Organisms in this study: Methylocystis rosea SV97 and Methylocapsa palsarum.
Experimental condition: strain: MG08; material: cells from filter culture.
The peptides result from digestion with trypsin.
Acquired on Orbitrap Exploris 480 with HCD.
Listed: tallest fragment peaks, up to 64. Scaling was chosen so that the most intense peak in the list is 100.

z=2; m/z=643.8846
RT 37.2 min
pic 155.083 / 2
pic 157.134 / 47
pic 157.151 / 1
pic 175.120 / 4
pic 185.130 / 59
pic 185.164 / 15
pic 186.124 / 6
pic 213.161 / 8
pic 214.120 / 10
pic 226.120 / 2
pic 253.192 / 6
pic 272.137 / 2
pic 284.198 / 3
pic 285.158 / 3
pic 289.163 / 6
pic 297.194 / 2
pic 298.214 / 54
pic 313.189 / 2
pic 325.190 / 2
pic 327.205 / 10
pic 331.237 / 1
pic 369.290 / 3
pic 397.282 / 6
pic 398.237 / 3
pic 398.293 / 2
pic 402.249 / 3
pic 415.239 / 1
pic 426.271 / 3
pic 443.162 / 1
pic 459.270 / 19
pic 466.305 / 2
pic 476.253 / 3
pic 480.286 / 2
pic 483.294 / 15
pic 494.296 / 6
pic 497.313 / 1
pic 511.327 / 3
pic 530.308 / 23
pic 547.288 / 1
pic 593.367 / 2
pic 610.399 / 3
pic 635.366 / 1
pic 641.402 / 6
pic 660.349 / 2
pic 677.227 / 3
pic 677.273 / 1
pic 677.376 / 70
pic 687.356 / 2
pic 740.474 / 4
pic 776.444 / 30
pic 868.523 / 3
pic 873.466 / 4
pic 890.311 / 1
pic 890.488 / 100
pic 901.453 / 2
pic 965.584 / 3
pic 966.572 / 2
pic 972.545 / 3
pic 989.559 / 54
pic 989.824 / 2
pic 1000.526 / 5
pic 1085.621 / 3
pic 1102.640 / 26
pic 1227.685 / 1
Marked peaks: y1 175.120, y2 289.163, y3 402.249, y4 459.270, y5 530.308, y6 677.376, y7 776.444, y8 890.488, y9 989.559, y10 1102.640, b2 185.130, b3 298.214, b4 397.282, b5 511.327, b6 610.399, y2-NH3 272.137, y6-NH3 660.349, y8-NH3 873.466, y10-NH3 1085.621, b5-NH3 494.296, b6-NH3 593.367, a2 157.134, a4 369.290, int LV-CO 185.164, int VN-CO 186.124, int LV 213.161, int VN 214.120, int GIN 285.158, int VNV 313.189, int LVN 327.205, int LVNV 426.271
Ranked matches:
- AILVNVFAGINR	very strong
Mods: none
Chemical formula: C59H99N17O15
Calculated mass: 1285.7507 Da
Mass error: +3.1 ppm
Cleavages seen: 10 of 11
From protein: Succinate--CoA ligase [ADP-forming] subunit beta (sucC, A0A1I3VSQ4)
Protein positions: 325-336
Protein's organism: Methylocapsa palsarum
Neutral mass: 1285.755 Da
Order not fixed by the main ion series: A1-I2